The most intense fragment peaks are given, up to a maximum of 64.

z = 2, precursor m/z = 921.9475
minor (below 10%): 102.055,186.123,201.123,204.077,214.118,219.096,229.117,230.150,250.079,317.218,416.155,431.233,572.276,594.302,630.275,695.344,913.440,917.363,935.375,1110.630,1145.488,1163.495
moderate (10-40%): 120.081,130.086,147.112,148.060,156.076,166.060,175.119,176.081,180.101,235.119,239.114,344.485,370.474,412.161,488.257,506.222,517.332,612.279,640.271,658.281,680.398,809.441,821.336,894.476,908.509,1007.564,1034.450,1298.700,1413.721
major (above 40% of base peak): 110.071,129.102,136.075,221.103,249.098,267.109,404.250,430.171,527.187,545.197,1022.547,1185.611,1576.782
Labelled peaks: {"147.112": "y1", "317.218": "y3", "404.250": "y4", "517.332": "y5", "680.398": "y6", "809.441": "y7", "908.509": "y8", "1022.547": "y9", "1185.611": "y10", "1298.700": "y11", "1413.721": "y12", "1576.782": "y13", "267.109": "b2", "430.171": "b3", "545.197": "b4", "658.281": "b5", "821.336": "b6", "935.375": "b7", "1034.450": "b8", "1163.495": "b9", "129.102": "y1-H2O", "130.086": "y1-NH3", "249.098": "b2-H2O", "412.161": "b3-H2O", "527.187": "b4-H2O", "640.271": "b5-H2O", "917.363": "b7-H2O", "1145.488": "b9-H2O", "102.055": "a1", "239.114": "a2", "913.440": "precursor-NH3²⁺", "186.123": "int. NV-CO", "201.123": "int. IS", "214.118": "int. NV", "229.117": "int. DL", "416.155": "int. HYD", "506.222": "int. DLYN", "110.071": "imm(H)", "136.075": "imm(Y)"}
Candidates, best first:
  EHYDLYNVEYISGLK (prob. 0.99)
Elemental formula: C85H123N19O27
Monoisotopic mass: 1841.8836 Da
Error: -1.7 ppm
Intensity explained: 77%
Bond coverage: 12 of 14
Measured neutral mass: 1841.880 Da

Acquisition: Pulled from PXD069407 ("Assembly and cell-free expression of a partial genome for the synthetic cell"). The sample: material: cell-free expression reaction (PURE system); time: 16 h at 37 °C; extract: tryptic digest. Enzyme used for proteolysis: trypsin. The measurements were made on Q Exactive.